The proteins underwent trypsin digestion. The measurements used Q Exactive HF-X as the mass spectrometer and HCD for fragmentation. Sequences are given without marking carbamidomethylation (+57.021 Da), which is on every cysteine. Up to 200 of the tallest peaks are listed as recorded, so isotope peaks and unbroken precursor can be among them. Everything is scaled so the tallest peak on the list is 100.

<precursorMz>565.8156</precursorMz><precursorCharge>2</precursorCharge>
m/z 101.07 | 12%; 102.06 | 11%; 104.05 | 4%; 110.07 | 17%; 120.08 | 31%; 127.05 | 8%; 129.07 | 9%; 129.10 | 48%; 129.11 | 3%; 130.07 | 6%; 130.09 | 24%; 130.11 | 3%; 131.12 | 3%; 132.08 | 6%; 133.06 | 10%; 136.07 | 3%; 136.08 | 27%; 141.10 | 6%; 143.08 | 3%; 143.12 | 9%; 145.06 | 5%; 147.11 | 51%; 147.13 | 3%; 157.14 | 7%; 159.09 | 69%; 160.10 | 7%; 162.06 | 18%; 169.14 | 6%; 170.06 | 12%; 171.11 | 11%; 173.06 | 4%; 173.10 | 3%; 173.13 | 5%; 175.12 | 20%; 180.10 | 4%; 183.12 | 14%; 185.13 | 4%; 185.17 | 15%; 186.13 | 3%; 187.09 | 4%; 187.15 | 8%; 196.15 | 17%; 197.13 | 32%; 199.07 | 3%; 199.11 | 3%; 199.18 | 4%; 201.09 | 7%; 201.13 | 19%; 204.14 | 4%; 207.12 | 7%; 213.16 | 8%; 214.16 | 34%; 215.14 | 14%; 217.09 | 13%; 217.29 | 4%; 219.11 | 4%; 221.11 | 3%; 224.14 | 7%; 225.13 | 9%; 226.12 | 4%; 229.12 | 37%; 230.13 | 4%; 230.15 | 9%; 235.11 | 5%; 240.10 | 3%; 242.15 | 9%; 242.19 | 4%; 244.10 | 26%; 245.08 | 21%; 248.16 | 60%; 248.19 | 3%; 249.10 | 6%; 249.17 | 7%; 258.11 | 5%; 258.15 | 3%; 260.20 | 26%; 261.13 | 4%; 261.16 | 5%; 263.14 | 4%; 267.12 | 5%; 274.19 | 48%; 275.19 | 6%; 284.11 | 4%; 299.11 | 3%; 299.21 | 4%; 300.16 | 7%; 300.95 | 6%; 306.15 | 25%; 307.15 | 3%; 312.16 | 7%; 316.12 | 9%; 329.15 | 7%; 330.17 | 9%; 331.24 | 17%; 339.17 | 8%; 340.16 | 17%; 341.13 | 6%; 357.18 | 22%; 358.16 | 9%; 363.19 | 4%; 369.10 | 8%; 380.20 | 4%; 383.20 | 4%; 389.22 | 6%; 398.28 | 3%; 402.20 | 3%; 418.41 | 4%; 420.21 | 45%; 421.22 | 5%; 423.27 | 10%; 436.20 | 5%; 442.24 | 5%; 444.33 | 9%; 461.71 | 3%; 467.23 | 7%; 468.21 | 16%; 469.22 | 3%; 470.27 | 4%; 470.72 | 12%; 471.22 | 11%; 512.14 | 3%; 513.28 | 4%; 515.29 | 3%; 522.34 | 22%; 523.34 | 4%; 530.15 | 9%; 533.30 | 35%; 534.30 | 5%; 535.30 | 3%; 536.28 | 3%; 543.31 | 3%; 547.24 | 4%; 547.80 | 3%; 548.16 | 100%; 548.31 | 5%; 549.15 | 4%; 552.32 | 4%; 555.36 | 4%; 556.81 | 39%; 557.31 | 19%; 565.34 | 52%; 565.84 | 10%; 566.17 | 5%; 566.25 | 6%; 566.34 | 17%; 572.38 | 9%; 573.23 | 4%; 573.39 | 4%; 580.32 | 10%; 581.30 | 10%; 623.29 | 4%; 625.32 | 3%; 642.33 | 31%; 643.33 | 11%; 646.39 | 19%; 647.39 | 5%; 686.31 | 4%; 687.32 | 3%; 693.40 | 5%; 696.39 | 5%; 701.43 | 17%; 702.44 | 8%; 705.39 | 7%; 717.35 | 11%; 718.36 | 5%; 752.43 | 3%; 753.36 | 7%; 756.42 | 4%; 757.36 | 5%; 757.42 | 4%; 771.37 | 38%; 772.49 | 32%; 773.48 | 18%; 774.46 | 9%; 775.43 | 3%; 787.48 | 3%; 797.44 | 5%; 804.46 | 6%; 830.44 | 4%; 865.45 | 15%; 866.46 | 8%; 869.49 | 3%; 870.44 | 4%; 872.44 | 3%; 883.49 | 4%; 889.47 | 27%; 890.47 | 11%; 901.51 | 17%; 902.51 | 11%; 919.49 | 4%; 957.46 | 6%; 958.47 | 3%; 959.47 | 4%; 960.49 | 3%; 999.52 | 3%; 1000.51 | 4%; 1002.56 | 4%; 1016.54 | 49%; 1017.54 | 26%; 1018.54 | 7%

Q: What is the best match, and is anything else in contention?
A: QIDQLIGDTK
Conf.: very high
Other candidates: -

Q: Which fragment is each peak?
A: 147.11 y1, 248.16 y2, 363.19 y3, 420.21 y4, 533.30 y5, 646.39 y6, 889.47 y8, 1002.56 y9, 242.15 b2, 357.18 b3, 129.10 y1-H2O, 130.09 y1-NH3, 230.15 y2-H2O, 402.20 y4-H2O, 515.29 y5-H2O, 258.15 y5-H2O^2+, 757.42 y7-NH3, 224.14 b2-H2O, 225.13 b2-NH3, 339.17 b3-H2O, 340.16 b3-NH3, 467.23 b4-H2O, 468.21 b4-NH3, 580.32 b5-H2O, 581.30 b5-NH3, 693.40 b6-H2O, 865.45 b8-H2O, 101.07 a1, 214.16 a2, 556.81 p-H2O^2+, 470.27 int IDQL, 249.17 y2 isotope, 421.22 y4 isotope, 469.22 b4-NH3 isotope, 534.30 y5 isotope, 557.31 p-H2O^2+ isotope, 647.39 y6 isotope, 866.46 b8-H2O isotope, 890.47 y8 isotope

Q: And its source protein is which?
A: SsrA-binding protein (smpB, A0A1D2LX10, Brochothrix thermosphacta), residues 90 to 99.